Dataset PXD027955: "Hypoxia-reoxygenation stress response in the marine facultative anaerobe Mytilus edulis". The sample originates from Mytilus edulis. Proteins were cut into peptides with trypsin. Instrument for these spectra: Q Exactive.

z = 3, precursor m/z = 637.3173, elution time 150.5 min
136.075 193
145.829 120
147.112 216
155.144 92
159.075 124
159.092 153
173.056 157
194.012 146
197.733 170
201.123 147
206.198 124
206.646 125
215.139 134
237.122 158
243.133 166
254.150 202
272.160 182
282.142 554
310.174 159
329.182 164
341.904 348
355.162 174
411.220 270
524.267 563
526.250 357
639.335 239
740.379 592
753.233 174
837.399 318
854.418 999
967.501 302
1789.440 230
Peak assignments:
136.08 → immonium Y
147.11 → y1
173.06 → b2
201.12 → internal-SI
215.14 → internal-TL
310.17 → y2
329.18 → internal-LNT
411.22 → y3
526.25 → y4
639.34 → y5
740.38 → y6
837.40 → y7-NH3
854.42 → y7
967.50 → y8
First choice: GDVDGSIDAILNTLDTYK, near certain, 99%
Elemental formula: C82H132N20O32 | Intensity explained: 53% | Cleavages seen: 9 of 17 | Measured neutral mass: 1908.930 Da | Order not fixed by the main ion series: G1-D2, V3-I10